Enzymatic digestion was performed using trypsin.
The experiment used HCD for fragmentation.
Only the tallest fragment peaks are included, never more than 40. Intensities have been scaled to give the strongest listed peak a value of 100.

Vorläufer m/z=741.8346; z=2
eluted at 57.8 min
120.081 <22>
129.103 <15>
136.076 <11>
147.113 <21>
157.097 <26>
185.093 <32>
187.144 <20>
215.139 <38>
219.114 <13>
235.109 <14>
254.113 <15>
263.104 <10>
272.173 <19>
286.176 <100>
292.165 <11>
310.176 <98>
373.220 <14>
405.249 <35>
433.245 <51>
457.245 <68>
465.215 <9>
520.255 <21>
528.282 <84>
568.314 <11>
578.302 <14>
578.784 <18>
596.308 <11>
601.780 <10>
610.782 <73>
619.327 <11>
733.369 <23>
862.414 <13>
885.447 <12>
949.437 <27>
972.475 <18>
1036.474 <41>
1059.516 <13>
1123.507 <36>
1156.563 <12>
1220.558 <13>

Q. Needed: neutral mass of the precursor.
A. That works out to 1481.655 Da: (m/z − 1.00728) × 2.

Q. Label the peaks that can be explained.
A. 272.173 [y2], 373.220 [y3], 520.255 [y4], 619.327 [y5], 733.369 [y6], 862.414 [y7], 949.437 [y8], 1036.474 [y9], 1123.507 [y10], 1220.558 [y11], 610.782 [y11²⁺], 263.104 [b2], 885.447 [y8-CH4SO], 972.475 [y9-CH4SO], 1156.563 [y11-CH4SO], 578.784 [y11-CH4SO²⁺], 601.780 [y11-H2O²⁺], 235.109 [a2], 120.081 [immonium F]

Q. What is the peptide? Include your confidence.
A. FDPSSSENVM(+15.99)TPR
How sure: 0.99

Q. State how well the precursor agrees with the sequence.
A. The calculated m/z comes out at 741.8301, for an error of +6.1 ppm.

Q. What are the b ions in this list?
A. b2.